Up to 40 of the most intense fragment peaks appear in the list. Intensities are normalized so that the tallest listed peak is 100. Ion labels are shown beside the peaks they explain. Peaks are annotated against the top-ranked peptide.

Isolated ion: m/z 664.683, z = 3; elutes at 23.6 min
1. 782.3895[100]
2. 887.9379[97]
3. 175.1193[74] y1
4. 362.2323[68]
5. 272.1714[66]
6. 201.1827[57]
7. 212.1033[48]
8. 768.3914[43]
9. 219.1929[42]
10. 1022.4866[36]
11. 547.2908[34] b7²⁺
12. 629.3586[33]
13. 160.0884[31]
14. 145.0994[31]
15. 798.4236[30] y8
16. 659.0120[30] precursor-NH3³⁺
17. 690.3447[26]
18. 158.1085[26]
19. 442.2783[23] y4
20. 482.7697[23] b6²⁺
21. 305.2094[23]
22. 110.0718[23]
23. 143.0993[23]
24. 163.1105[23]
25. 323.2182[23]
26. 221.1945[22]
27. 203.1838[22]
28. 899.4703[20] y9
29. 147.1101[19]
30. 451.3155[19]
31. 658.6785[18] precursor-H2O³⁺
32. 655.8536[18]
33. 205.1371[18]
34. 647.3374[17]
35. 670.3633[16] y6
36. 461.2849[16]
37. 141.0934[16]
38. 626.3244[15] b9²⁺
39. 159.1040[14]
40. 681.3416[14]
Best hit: [+304.2054]-RSSLSEETGANNPGIR (prob. 90%)
Modified residues: an iTRAQ 8-plex tag on the N-terminus | Theoretical neutral mass: 1991.0339 Da | Share of listed intensity explained: 22% | From protein: Putative acid sphingomyelinase-like phosphodiesterase 3b (C7M84_006065, A0A3R7QRD7) | Location: 247-262 | Measured neutral mass: 1991.027 Da

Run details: Species sampled: Penaeus vannamei. Sample details: material: hepatopancreas; treatment: white spot syndrome virus infection; time: 12 h post infection. The digesting enzyme was trypsin. The mass spectrometer used for acquisition was Q Exactive HF.